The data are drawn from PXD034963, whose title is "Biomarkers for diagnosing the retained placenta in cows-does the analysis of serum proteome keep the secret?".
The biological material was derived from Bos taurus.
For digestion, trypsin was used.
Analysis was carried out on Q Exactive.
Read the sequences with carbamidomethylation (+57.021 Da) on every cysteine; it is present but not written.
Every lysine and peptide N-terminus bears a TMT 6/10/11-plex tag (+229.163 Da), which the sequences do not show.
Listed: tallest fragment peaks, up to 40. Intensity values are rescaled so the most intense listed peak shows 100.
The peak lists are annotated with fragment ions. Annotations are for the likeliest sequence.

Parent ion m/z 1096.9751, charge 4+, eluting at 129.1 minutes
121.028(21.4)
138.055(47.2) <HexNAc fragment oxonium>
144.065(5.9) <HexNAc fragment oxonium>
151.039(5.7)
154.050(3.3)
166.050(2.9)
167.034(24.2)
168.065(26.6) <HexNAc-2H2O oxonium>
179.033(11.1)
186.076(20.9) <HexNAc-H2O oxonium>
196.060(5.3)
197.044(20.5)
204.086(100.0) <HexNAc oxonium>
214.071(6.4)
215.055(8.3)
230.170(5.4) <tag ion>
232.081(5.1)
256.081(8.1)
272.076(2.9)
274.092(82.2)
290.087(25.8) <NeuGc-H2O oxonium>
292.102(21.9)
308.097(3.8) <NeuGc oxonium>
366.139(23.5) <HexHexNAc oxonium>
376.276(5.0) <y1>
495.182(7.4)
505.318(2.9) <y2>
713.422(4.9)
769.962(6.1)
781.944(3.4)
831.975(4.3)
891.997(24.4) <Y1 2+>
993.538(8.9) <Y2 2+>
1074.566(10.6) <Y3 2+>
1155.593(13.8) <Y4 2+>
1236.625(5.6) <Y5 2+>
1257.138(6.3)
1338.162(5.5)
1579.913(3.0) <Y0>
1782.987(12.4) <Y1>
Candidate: FNLTEIQEK plus an N-glycan near 2805 Da; its composition is open
Posterior probability: 0.90
Measured neutral mass: 4383.871 Da